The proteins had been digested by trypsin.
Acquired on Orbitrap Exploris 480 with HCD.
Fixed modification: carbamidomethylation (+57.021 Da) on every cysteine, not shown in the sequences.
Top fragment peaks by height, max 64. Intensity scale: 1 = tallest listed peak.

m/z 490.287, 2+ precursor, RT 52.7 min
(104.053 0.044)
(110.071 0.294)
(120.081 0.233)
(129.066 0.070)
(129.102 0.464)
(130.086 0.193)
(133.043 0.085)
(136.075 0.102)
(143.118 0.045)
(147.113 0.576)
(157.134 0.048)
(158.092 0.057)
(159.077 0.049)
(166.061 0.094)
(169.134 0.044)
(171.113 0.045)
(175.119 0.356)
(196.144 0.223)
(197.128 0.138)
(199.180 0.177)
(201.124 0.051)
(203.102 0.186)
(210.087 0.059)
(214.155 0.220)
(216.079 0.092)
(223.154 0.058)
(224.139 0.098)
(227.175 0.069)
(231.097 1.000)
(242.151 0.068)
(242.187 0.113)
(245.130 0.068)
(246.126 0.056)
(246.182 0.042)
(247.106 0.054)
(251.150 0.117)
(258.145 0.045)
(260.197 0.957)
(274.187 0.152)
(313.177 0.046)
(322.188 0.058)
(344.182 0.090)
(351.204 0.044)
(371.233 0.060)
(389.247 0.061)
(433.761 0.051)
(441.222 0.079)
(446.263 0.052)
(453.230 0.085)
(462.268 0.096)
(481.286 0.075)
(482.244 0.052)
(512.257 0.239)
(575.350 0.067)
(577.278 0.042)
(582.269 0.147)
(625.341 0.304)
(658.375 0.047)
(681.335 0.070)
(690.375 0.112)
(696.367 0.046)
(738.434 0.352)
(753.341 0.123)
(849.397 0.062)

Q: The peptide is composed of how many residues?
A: A total of 8 residues.

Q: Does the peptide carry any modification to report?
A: No modification to report.

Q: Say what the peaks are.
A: 110.071 = Imm-H, 158.092 = y1-NH3, 175.119 = y1, 214.155 = a2, 224.139 = b2-H2O, 242.151 = b2, 313.177 = y5^2, 322.188 = int. LAH, 441.222 = y3, 481.286 = parent-H2O^2, 512.257 = y4, 625.341 = y5, 738.434 = y6

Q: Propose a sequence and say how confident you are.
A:
1) QIILAHER	99%

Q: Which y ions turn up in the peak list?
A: y1, y3, y4, y5 and y6.